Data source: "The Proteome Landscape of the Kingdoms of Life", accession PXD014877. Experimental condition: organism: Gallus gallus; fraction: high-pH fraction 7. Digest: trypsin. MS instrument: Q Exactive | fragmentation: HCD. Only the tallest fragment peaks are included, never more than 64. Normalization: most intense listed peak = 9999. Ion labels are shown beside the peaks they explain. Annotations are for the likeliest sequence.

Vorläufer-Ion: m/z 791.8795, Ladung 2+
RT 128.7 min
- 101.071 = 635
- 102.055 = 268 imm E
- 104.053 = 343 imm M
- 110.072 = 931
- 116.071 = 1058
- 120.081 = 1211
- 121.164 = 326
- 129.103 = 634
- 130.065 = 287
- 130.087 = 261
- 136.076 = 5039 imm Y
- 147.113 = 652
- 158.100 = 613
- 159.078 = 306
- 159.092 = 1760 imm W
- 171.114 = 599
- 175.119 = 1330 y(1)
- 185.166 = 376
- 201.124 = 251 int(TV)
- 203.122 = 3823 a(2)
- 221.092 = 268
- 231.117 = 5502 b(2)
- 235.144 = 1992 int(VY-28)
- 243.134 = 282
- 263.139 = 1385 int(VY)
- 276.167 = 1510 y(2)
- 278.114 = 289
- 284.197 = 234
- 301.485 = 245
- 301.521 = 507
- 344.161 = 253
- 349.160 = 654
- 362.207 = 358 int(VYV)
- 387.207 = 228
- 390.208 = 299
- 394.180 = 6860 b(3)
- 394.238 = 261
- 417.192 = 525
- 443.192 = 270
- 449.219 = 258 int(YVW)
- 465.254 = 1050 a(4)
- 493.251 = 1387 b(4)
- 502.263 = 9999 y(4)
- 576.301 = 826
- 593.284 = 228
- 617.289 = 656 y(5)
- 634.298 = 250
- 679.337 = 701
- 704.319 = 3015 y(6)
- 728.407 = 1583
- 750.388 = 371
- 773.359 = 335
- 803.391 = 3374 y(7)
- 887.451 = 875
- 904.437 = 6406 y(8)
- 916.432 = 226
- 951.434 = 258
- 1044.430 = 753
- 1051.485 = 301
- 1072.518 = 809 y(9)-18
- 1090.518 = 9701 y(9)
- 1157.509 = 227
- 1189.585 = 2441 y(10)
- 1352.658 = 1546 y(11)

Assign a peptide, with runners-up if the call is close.
MVYVWTVSDPETR
Confidence: 0.99

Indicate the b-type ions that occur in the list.
b2, b3 and b4.

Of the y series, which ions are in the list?
y1, y2, y4, y5, y6, y7, y8, y9, y10 and y11.

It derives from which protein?
WD repeat-containing protein 1 (WDR1, O93277, Gallus gallus), residues 557 to 569.

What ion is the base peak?
Peak m/z 502.263 -> y(4): the last 4 residues (PETR), charge 1+.